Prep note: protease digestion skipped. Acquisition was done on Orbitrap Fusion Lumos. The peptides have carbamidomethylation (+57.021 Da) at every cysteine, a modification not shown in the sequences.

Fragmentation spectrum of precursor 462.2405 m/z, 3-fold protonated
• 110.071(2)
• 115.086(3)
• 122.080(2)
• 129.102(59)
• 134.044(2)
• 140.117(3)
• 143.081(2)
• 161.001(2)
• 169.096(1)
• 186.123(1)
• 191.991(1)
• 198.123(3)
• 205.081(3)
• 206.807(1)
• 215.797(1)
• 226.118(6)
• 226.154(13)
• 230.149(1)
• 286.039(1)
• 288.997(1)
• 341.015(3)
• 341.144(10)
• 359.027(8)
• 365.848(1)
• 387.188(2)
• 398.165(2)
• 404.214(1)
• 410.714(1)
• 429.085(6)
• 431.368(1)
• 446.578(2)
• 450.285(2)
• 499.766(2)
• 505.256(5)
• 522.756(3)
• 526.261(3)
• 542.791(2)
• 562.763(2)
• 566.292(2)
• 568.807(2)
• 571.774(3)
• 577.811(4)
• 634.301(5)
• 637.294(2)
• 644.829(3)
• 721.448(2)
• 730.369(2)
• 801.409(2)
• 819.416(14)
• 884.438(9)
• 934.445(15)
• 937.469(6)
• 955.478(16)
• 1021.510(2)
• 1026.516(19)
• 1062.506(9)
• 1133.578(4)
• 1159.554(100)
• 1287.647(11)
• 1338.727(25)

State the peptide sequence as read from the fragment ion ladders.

Precursor m/z = 462.2405, charge = 3+, neutral mass = 1383.700 Da.

y series, C-terminal residue first, counted from water plus a proton (19.018):
y1 134.044: +115.026 = D
y2 205.081: +71.037 = A
y4 404.214: +199.133 = a gap (could be A + K, in either order)
y5 505.256: +101.042 = T
y6 634.301: +129.045 = E
y8 819.416: +185.115 = a gap (could be G + K, in either order)
y9 934.445: +115.029 = D
y10 1062.506: +128.061 = Q
y11 1159.554: +97.048 = P
y12 1287.647: +128.093 = K
Difference between MH+ and the last y ion: 97.06 = P

Reading from the N-terminal end, the b series starts at a proton (1.007):
b2 226.154: +225.147 = a gap (could be K + P, in either order)
b(n) 566.292: +340.138 = an open gap

That gives PKPQD[185.115]ET[199.133]AD; these steps do not settle the rest.

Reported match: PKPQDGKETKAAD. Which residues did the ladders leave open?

The gap of 185.115 is GK, calculated 185.116.
The gap of 199.133 is KA, calculated 199.132.
Peptide mass: 1383.699 Da (calculated).

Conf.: 99%
Ion assignments: 115.09 (int AA-CO); 134.04 (y1); 143.08 (int AA); 186.12 (int GK); 198.12 (int PQ-CO); 205.08 (y2); 226.12 (int PQ); 226.15 (b2); 230.15 (int TK); 341.14 (int PQD); 387.19 (y4-NH3); 398.17 (int PQDG); 404.21 (y4); 505.26 (y5); 526.26 (int PQDGK); 566.29 (b5); 634.30 (y6); 801.41 (y8-H2O); 819.42 (y8); 934.45 (y9); 1062.51 (y10); 1159.55 (y11); 1287.65 (y12)